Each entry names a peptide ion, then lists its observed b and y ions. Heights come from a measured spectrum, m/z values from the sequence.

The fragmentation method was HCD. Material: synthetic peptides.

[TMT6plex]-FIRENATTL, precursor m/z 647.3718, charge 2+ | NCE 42
132.102 42 y1
233.150 79 y2
334.197 5 y3
377.239 100 b1
388.237 22 b4^2
405.234 3 y4
445.258 44 b5^2
480.777 17 b6^2
490.323 79 b2
531.301 18 b7^2
581.825 12 b8^2
646.424 4 b3
775.466 7 b4
804.421 10 y7
889.509 9 b5
917.505 10 y8
960.546 5 b6
1061.594 2 b7

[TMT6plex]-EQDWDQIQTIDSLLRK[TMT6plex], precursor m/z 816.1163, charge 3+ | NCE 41
266.692 2 y2^2
323.234 2 y3^2
359.213 37 b1
376.276 45 y1
379.776 3 y4^2
423.292 78 y5^2
480.806 4 y6^2
487.271 19 b2
532.377 5 y2
537.348 3 y7^2
587.871 5 y8^2
602.298 100 b3
645.461 4 y3
651.901 7 y9^2
708.443 7 y10^2
758.545 2 y4
772.472 15 y11^2
788.378 18 b4
829.986 5 y12^2
845.577 33 y5
903.405 77 b5
923.025 11 y13^2
960.604 16 y6
980.539 2 y14^2
1031.463 55 b6
1036.036 5 b15^2
1044.568 2 y15^2
1073.688 10 y7
1144.547 18 b7
1174.736 19 y8
1272.606 6 b8
1302.794 18 y9
1373.653 1 b9
1415.878 7 y10
1543.937 3 y11
1601.765 2 b11
1658.964 3 y12

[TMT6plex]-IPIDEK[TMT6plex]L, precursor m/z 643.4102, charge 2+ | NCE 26
343.254 100 b1
472.287 9 y6^2
489.360 5 y2
553.391 1 b3
577.863 6 b6^2
618.402 21 y3
668.418 19 b4
733.429 4 y4
797.461 3 b5
846.513 1 y5
943.566 94 y6

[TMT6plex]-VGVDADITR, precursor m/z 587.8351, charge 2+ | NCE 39
175.119 58 y1
276.167 9 y2
329.239 28 b1
386.260 14 b2
389.251 100 y3
485.328 12 b3
504.278 3 y4
575.315 55 y5
600.355 47 b4
671.393 7 b5
690.342 4 y6
786.419 67 b6
789.410 2 y7
846.432 18 y8
899.504 8 b7
1000.551 6 b8

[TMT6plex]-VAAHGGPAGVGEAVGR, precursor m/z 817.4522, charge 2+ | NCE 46
175.119 33 y1
232.140 11 y2
329.239 85 b1
331.209 7 y3
400.276 100 b2
402.246 29 y4
445.756 16 b8^2
471.313 64 b3
474.267 27 b9^2
523.801 3 b10^2
531.289 4 y5
552.312 6 b11^2
588.310 12 y6
608.372 15 b4
665.393 11 b5
722.415 12 b6
744.400 9 y8
912.490 10 y10
947.526 4 b9
969.511 10 y11
1026.533 27 y12
1163.592 4 y13
1234.629 6 y14

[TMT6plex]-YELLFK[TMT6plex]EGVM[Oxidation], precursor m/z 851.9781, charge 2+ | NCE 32
166.053 3 y1
265.122 1 y2
393.234 14 b1
451.186 1 y4
522.276 26 b2
626.889 23 b6^2
635.360 20 b3
691.410 48 b7^2
719.921 46 b8^2
748.444 27 b4
769.455 100 b9^2
808.444 9 y5
895.513 15 b5
955.512 9 y6
1068.596 6 y7
1181.680 6 y8
1252.771 2 b6
1310.723 6 y9
1438.835 1 b8

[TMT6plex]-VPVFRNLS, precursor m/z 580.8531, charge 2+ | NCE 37
329.239 73 b1
414.768 18 b5^2
426.291 2 b2
471.790 22 b6^2
489.278 3 y4
525.360 24 b3
528.332 10 b7^2
636.346 4 y5
672.428 10 b4
735.415 3 y6
832.468 100 y7